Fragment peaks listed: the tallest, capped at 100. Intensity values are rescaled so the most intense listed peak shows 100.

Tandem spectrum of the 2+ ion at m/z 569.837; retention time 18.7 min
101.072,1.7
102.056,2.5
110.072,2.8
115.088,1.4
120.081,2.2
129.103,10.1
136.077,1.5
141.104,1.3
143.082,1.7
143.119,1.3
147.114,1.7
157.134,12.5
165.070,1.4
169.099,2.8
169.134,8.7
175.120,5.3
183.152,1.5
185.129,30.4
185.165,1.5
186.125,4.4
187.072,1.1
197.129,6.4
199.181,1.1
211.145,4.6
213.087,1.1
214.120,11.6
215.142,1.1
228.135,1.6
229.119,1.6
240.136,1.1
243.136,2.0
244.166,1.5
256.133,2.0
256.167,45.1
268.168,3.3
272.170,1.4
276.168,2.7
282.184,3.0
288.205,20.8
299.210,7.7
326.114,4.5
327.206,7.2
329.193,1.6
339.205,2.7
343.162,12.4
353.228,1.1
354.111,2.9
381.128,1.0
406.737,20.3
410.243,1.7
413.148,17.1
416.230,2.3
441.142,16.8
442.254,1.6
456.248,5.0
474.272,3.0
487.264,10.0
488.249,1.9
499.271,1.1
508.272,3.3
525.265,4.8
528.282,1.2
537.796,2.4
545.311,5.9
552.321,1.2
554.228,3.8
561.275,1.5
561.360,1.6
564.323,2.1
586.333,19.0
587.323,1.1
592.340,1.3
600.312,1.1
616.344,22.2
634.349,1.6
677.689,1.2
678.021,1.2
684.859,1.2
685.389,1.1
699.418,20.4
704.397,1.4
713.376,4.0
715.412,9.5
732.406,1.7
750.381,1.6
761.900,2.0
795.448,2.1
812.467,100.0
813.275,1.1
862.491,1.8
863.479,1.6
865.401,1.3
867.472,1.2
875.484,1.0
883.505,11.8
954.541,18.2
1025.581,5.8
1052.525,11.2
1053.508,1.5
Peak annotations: 115.088 [int(AA-CO)], 141.104 [int(AP-CO)], 143.082 [int(AA)], 157.134 [a2], 169.099 [int(AP)], 169.134 [int(PV-CO)], 175.120 [y1], 185.129 [b2], 187.072 [int(AD)], 197.129 [int(PV)], 214.120 [int(AAA)], 229.119 [int(DL)], 240.136 [int(AAP)], 256.167 [b3], 268.168 [int(APV)], 288.205 [y2], 299.210 [a4], 327.206 [b4], 339.205 [int(AAPV)], 406.737 [y8^2], 410.243 [int(PVAAA)], 442.254 [y9^2], 474.272 [y4], 528.282 [y5-NH3], 545.311 [y5], 616.344 [y6], 715.412 [y7], 812.467 [y8], 883.505 [y9], 954.541 [y10], 1025.581 [y11]
Best hit: LAAAPVAAADLR, confident
Chemical formula: C50H87N15O15
Calculated mass: 1137.6506 Da
Matched intensity: 61%
Bonds covered: 10 of 11
Protein: UDP-N-acetylglucosamine 1-carboxyvinyltransferase (murA, A0A8S0VVK7)
Residues: 359-370
Protein's organism: Acididesulfobacillus acetoxydans
Residues the ladder does not order: A9-D10

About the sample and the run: Sampled organism(s): Acididesulfobacillus acetoxydans. Experimental condition: strain: DSM 29876; material: cells; medium: anoxic basal medium with glycerol and yeast extract; time: mid-exponential phase; treatment: sulfate as electron acceptor (20 mM sulfate). Protease for the digest: trypsin. The fragmentation method was HCD, and the measurements were made on Orbitrap Exploris 480.